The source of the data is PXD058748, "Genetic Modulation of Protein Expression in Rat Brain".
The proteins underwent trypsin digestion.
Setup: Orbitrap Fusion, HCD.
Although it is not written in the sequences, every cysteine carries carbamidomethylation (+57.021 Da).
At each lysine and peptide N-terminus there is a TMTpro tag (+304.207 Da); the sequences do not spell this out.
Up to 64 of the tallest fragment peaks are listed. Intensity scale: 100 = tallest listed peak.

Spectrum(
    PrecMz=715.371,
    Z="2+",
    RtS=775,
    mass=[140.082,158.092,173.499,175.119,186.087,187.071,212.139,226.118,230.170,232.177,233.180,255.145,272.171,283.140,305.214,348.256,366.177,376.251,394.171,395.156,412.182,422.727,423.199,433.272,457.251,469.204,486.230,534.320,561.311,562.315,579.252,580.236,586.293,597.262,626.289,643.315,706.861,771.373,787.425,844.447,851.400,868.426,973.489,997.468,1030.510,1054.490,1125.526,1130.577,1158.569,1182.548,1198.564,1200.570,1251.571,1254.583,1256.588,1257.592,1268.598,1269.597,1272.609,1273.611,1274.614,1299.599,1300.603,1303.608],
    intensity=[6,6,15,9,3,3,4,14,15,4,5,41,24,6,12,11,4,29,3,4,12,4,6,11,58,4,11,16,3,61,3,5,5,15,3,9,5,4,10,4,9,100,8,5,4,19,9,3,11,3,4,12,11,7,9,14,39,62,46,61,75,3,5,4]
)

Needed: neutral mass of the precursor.
1428.727 Da, which is the difference m/z − 1.00728 multiplied by 2.

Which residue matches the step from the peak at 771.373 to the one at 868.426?
The two peaks differ by 97.053; this matches proline (P), residue mass 97.053.

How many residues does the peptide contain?
Residues: 11.

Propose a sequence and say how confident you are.
AGEPQGEGQPR [99%]

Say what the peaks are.
868.426,y8
562.315,b3
457.251,y4
255.145,y2-NH3
376.251,b1
272.171,y2
1054.490,y10
534.320,a3
597.262,internal PQGEGQ
226.118,internal PQ
412.182,internal GEPQ
305.214,tag ion
433.272,b2
348.256,a1
1158.569,b9
787.425,b5
175.119,y1
851.400,y8-NH3
643.315,y6
973.489,b7
283.140,internal PQG
158.092,y1-NH3
586.293,y5
997.468,y9
706.861,parent-NH3²⁺
469.204,internal PQGEG
1030.510,b8
844.447,b6
771.373,y7
1130.577,a9
626.289,y6-NH3
187.071,internal GE
186.087,internal QG

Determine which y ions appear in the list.
y1, y2, y4, y5, y6, y7, y8, y9 and y10.

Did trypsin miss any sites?
No site was missed.

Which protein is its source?
Proline-rich transmembrane protein 3 (Prrt3, D3ZWQ0), residues 952 to 962.